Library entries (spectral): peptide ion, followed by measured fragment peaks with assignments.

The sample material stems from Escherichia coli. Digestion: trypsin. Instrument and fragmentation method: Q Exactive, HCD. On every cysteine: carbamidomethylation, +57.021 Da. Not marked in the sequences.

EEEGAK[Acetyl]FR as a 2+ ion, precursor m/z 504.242
• 101.071 0.08 [GA-CO internal]
• 102.055 0.49 [a1]
• 104.071 0.54
• 110.072 0.32
• 112.087 0.07 [immonium R-NH3]
• 115.087 0.09
• 116.071 0.06
• 120.081 0.14 [immonium F]
• 126.092 0.43 [immonium K(ac)-NH3]
• 129.066 0.11 [GA internal]
• 129.102 0.39
• 130.050 0.07
• 130.087 0.19
• 136.076 0.12
• 143.082 0.06
• 143.118 0.07 [immonium K(ac)]
• 147.113 0.29
• 152.107 1.00
• 154.087 0.05
• 154.123 0.08
• 157.134 0.06
• 158.092 0.10 [y1-NH3]
• 167.082 0.11
• 169.133 0.08
• 171.149 0.13
• 173.129 0.07
• 175.119 0.65 [y1]
• 187.072 0.15 [EG internal]
• 195.076 0.34
• 200.140 0.06
• 201.124 0.14
• 213.087 0.24
• 231.098 0.30 [a2]
• 234.145 0.06
• 241.082 0.46 [b2-H2O]
• 246.650 0.06
• 259.093 0.14 [b2]
• 260.197 0.07
• 286.151 0.06
• 299.062 0.06
• 299.173 0.06 [GAK[Acetyl] internal]
• 300.063 0.06
• 322.188 0.60 [y2]
• 343.234 0.07
• 362.174 0.12
• 370.124 0.05 [b3-H2O]
• 409.137 0.07
• 410.204 0.06
• 423.406 0.22
• 427.146 0.09 [b4-H2O]
• 475.264 0.06 [y3-NH3]
• 481.794 0.14
• 485.242 0.48
• 492.294 0.51 [y3]
• 513.339 0.05
• 554.330 0.09
• 563.332 0.21 [y4]
• 620.352 0.81 [y5]
• 637.331 0.07
• 684.383 0.07
• 731.385 0.18 [y6-H2O]
• 749.394 0.50 [y6]
• 766.372 0.11
• 807.361 0.09
Chance of being right: 90%